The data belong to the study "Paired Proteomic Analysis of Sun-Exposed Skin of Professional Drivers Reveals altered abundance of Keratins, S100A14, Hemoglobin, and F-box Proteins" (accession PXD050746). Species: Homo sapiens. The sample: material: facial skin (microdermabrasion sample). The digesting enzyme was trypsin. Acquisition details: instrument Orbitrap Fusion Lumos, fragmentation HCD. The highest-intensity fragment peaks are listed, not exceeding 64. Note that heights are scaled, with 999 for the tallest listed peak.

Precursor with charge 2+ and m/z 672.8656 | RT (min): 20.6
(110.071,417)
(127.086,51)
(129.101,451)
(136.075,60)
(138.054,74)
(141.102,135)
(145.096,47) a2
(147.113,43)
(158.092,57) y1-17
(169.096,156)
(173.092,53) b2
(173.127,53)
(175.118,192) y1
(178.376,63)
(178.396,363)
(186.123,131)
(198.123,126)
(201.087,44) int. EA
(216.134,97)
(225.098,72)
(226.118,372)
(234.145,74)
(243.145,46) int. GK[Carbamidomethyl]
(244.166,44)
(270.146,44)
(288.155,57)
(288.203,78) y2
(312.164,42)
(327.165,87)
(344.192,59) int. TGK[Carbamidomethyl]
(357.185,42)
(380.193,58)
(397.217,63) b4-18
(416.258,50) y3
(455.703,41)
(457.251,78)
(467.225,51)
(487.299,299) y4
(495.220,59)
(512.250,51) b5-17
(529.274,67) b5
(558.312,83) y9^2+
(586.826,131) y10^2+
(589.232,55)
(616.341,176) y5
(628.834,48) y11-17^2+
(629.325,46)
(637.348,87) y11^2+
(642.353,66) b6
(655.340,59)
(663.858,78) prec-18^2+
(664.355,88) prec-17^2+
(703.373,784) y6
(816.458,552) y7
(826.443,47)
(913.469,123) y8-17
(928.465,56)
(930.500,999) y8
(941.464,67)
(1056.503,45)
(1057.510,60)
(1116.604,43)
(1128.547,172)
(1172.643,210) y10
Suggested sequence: ATGK[Carbamidomethyl]NLSEAQLR
Confidence: probable
Runners-up: n/a
Modifications: carbamidomethylation on K4
Elemental formula: C55H97N19O20
Error: +0.7 ppm
Share of listed intensity explained: 53%
Backbone bonds with an ion: 11 of 11
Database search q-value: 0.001
Taxon: Homo sapiens
Residues whose order the peaks leave open: none